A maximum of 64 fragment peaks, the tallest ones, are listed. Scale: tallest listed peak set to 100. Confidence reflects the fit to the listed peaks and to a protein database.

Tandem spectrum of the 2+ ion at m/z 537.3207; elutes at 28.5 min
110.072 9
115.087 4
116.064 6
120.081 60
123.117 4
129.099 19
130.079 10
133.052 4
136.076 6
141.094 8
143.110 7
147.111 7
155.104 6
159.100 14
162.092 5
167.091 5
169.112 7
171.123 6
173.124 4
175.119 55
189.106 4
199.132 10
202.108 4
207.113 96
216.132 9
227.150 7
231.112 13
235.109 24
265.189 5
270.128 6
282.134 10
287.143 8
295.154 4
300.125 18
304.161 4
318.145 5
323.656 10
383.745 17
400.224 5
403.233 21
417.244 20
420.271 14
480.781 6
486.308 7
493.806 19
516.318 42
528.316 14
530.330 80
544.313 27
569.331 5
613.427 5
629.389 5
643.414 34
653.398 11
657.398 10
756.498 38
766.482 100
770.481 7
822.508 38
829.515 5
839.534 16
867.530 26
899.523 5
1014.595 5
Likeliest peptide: (+26.02)-YQIELLLR
Reliability: 30%
Lower-ranked matches: none in contention
Precursor neutral mass: 1072.627 Da
Identified fragments:
110.072 9 ?
115.087 4 ?
116.064 6 ?
120.081 60 ?
123.117 4 ?
129.099 19 ?
130.079 10 ?
133.052 4 ?
136.076 6 imm(Y)
141.094 8 ?
143.110 7 ?
147.111 7 ?
155.104 6 ?
159.100 14 ?
162.092 5 a1
167.091 5 ?
169.112 7 ?
171.123 6 ?
173.124 4 ?
175.119 55 y1
189.106 4 ?
199.132 10 ?
202.108 4 ?
207.113 96 ?
216.132 9 ?
227.150 7 ?
231.112 13 ?
235.109 24 ?
265.189 5 ?
270.128 6 ?
282.134 10 ?
287.143 8 ?
295.154 4 ?
300.125 18 ?
304.161 4 ?
318.145 5 b2
323.656 10 ?
383.745 17 ?
400.224 5 ?
403.233 21 a3
417.244 20 ?
420.271 14 ?
480.781 6 ?
486.308 7 ?
493.806 19 ?
516.318 42 ?
528.316 14 precursor-H2O^2
530.330 80 ?
544.313 27 ?
569.331 5 ?
613.427 5 ?
629.389 5 ?
643.414 34 y5
653.398 11 ?
657.398 10 ?
756.498 38 y6
766.482 100 ?
770.481 7 ?
822.508 38 ?
829.515 5 ?
839.534 16 ?
867.530 26 y7-NH3
899.523 5 b7
1014.595 5 ?

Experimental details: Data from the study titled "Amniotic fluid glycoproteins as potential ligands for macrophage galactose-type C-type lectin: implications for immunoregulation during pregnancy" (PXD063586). Sample: Homo sapiens. The sample: material: amniotic fluid. Cleavage enzyme: trypsin. The peptides were measured on Orbitrap Exploris 480.